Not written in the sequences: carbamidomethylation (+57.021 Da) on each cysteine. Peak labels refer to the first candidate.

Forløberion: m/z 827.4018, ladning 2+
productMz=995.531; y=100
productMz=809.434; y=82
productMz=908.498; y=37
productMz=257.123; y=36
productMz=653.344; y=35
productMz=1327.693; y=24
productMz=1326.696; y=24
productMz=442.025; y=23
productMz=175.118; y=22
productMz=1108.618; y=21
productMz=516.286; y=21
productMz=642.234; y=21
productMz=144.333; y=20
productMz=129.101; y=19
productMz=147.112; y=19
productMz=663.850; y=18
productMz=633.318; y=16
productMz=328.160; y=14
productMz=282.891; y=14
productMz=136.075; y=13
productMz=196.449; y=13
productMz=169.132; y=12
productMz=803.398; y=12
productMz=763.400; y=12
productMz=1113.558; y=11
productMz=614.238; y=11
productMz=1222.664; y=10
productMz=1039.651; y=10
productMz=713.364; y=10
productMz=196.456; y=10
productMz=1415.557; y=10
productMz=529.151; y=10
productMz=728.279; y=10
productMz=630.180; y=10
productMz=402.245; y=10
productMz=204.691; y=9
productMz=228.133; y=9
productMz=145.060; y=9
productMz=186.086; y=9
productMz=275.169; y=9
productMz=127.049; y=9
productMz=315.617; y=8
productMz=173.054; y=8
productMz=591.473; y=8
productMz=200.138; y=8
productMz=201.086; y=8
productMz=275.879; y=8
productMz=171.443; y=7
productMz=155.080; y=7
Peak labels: 175.118 is y1+ +R; 402.245 is y3+ +NI; 516.286 is y4+ +N; 653.344 is y5+ +H; 809.434 is y7+ +GV; 908.498 is y8+ +V; 995.531 is y9+ +S; 1108.618 is y10+ +L; 1222.664 is y11+ +N; 173.054 is b2+ +GD; 529.151 is b6-NH3+; 642.234 is b7-NH3+; 728.279 is b8-H2O+; 145.060 is a2+; 200.138 is NL-CO internal; 228.133 is NL internal
Sequences that fit:
  GDGSDNLSVGVHNNIR (confidence 99%)
Mods: none
Formula: C66H108N24O26
Monoisotopic mass: 1652.7867 Da
Precursor error: +1.4 ppm
Explained intensity: 48%
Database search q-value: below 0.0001
From protein: Si:ch211-210b2.2 (LOC115569421, A0A671TIB5)
Location: 90-105
Taxon: Sparus aurata

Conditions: Source organism: Sparus aurata. Conditions of this sample: material: skin mucus; treatment: hypoxia. The sample was digested using trypsin. Mass spectrometer used: Q Exactive.